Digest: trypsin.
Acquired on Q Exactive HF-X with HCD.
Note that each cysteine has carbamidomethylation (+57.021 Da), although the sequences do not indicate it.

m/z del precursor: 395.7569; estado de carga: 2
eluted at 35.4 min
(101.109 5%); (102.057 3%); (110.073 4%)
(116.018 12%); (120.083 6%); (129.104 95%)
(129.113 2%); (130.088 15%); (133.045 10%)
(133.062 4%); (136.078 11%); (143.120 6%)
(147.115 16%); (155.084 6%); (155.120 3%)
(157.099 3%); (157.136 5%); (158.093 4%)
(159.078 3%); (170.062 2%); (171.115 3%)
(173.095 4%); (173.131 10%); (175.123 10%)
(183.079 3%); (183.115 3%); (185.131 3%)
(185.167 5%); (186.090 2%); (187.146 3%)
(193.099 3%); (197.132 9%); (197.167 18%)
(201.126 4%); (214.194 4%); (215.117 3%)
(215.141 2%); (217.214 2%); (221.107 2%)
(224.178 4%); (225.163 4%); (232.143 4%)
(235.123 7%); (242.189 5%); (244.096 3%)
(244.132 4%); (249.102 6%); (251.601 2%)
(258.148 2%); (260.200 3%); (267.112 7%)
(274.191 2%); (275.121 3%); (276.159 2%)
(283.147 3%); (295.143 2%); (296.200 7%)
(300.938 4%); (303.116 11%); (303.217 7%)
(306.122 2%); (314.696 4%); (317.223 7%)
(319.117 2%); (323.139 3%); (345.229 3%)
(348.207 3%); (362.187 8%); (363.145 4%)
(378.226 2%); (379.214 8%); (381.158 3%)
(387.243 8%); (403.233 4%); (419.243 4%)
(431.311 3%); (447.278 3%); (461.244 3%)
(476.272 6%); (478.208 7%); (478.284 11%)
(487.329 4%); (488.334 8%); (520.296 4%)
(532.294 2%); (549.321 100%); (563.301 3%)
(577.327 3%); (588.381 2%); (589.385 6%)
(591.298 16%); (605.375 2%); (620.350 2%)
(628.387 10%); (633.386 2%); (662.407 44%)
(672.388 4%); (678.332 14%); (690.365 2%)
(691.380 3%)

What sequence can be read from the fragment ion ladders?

Given a precursor m/z of 395.7569 and a charge of 2+, the neutral mass equals 789.499 Da.

From the C-terminus, the y series, with water plus one proton (19.018) as its origin:
y1 175.123: +156.105 = R
y2 232.143: +57.020 = G
y3 379.214: +147.071 = F
y4 478.284: +99.070 = V
y5 549.321: +71.037 = A
y6 662.407: +113.086 = L/I
Final y -> MH+: 128.10 = K

The peptide matched here is KIAVFGR; its mass is calculated as 789.486 Da. The ladders do not distinguish L from I.

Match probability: 99%
Annotated peaks: 101.109 a1; 120.083 F immonium; 158.093 y1-17; 175.123 y1; 214.194 a2; 215.117 y2-17; 224.178 b2-18; 225.163 b2-17; 232.143 y2; 242.189 b2; 296.200 b3-17; 362.187 y3-17; 379.214 y3; 387.243 prec-17^2+; 478.284 y4; 532.294 y5-17; 549.321 y5; 662.407 y6